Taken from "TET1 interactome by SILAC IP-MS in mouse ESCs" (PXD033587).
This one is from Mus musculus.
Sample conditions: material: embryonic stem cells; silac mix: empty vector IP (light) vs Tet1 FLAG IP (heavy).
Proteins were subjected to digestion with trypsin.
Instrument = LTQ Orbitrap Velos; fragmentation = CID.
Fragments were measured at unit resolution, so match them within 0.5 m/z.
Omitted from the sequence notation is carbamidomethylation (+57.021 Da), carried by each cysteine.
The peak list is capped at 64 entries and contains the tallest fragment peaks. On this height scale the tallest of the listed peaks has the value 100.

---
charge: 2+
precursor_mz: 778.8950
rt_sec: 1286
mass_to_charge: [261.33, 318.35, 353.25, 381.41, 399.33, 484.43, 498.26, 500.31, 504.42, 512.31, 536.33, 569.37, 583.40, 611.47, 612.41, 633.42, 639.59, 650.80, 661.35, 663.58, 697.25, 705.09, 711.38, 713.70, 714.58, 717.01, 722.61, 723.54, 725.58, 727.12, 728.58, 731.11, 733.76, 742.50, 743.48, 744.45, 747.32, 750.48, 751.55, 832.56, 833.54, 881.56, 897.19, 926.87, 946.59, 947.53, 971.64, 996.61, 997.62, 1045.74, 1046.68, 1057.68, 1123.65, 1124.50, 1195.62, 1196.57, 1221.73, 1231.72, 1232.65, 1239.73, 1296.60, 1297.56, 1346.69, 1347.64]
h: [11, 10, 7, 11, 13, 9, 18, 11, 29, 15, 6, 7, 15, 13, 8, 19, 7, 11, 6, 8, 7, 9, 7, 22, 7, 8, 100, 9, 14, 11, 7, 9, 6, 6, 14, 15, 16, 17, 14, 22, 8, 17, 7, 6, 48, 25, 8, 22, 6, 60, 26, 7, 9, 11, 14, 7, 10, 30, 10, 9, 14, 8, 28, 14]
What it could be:
1) LPDGEVNAQESVYK[Label:13C(6)15N(2)] (0.99)
Mods: a heavy SILAC label on K14
Elemental formula: C61[13C]6H105N15[15N]2O25
Monoisotopic mass: 1555.7610 Da
Precursor error: +9.3 ppm
Matched intensity: 59%
Bonds covered: 9 of 13
Observed mass: 1555.775 Da
Order taken from the database: G4-E5, A8-Q9, S11-V12, Y13-K14
Annotated peaks:
ion	m/z
y2	318.35
y3-H2O	399.33
a5	484.43
y4	504.42
b5	512.31
a6	583.40
b6	611.47
y5	633.42
y13++	722.61
b7	725.58
y6-H2O	743.48
y6-NH3	744.45
y7	832.56
y7 13C	833.54
y8	946.59
y8 13C	947.53
y9	1045.74
y9 13C	1046.68
b11-NH3	1123.65
b12-H2O	1221.73
y11	1231.72
y11 13C	1232.65
b12	1239.73
y12	1346.69
y12 13C	1347.64